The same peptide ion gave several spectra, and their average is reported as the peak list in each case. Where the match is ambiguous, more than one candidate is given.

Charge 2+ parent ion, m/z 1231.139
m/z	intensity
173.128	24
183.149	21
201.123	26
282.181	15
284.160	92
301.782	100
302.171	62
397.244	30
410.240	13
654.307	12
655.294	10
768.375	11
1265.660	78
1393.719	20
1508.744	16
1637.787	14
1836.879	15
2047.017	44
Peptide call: SLTIPIAQEDGAPVSTILDETYK (0.90)
Molecular formula: C109H177N25O39; Calculated monoisotopic mass: 2460.2636 Da; Protein match: D-amino acid dehydrogenase (dadA, P0A6J5); Protein positions: 276-298; Residues the ladder does not order: S1-L2, P5-I6, A7-Q8, G11-A12, P13-I17, D19-K23
Fragment matches: 655.294 y_5+, 768.375 y_6+, 1265.660 y_11+, 1393.719 y_13+, 1508.744 y_14+, 1637.787 y_15+, 1836.879 y_17+, 2047.017 y_19+, 201.123 b_2+, 302.171 b_3+, 284.160 b_3-H2O+, 397.244 b_4-H2O+, 173.128 a_2+, 282.181 internal PIA, 410.240 internal PIAQ, 654.307 internal PIAQED

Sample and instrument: Sampled organism(s): Escherichia coli. Fragmentation type: HCD.